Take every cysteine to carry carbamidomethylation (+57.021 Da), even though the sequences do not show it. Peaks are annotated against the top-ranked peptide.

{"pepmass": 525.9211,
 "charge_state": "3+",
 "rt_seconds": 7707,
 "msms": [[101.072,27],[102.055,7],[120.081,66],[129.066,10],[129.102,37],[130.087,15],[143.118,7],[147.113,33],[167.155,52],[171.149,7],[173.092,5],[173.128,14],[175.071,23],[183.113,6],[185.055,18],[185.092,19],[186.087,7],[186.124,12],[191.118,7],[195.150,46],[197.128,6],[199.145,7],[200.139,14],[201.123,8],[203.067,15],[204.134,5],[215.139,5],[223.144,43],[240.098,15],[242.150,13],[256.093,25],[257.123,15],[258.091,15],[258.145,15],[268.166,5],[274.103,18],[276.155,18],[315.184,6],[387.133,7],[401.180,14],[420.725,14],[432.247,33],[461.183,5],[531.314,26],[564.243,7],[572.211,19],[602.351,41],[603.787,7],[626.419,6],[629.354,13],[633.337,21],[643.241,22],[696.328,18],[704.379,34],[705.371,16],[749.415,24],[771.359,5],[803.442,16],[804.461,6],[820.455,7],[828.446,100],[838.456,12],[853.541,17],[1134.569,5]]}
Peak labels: y1 +K 147.113 | y2 +E 276.155 | y4 +GV 432.247 | y5 +V 531.314 | y6 +A 602.351 | y7 +F 749.415 | y8 +A 820.455 | y11 +EGQ 1134.569 | y13^2+ +PC 696.328 | b2 +[Acetyl]-AA 185.092 | y1-H2O 129.102 | y1-NH3 130.087 | y2-H2O 258.145 | y8-NH3 803.442 | int GQA 257.123 | int PCE 387.133 | int PCEGQ 572.211 | imm Q 101.072 | imm E 102.055 | imm F 120.081
Top candidate: [Acetyl]-AAPCEGQAFAVGVEK
Reliability: 99%
Alternatives: -
Mods: acetylation on the N-terminus
Monoisotopic mass: 1574.7399 Da
Explained intensity: 38%
Bonds covered: 9 of 14
Neutral mass: 1574.741 Da
Residues whose order the peaks leave open: A1-A2, P3-C4, E5-Q7, G12-V13

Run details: Species of origin: Homo sapiens. Experimental condition: material: colorectal tissue, microdissected cells (FFPE); clinical group: normal mucosa. Proteins were proteolysed with trypsin. For these spectra the fragmentation method was HCD.